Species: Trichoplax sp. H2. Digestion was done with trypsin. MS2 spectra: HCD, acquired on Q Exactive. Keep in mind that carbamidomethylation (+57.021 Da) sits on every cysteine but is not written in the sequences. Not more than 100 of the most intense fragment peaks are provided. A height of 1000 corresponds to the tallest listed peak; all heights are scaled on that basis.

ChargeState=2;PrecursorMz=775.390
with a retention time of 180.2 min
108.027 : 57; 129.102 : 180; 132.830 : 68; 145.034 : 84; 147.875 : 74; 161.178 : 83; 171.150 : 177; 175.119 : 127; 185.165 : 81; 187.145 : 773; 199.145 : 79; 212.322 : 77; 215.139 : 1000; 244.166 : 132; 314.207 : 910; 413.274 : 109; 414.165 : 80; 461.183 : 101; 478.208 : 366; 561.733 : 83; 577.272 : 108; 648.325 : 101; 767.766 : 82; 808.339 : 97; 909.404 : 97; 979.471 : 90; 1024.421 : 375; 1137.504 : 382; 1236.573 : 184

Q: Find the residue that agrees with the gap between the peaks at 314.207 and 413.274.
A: They sit 99.067 apart, and that matches valine (V) (residue mass 99.068).

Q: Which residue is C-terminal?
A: Lysine [K].

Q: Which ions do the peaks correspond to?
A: 478.208 y4, 577.272 y5 +V, 808.339 y7 +CA, 909.404 y8 +T, 1024.421 y9 +D, 1137.504 y10 +L, 1236.573 y11 +V, 215.139 b2 +TI, 314.207 b3 +V, 413.274 b4 +V, 129.102 y1-H2O, 461.183 y4-NH3, 187.145 a2, 171.150 int VV-CO, 199.145 int VV

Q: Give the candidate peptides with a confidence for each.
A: TIVVLDTCAVNCGK, 99%

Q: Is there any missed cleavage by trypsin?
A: Zero.

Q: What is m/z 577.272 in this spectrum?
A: m/z 577.272, ion y5, the last 5 residues (VNCGK), charge 1+.

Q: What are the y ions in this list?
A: y4, y5, y7, y8, y9, y10 and y11.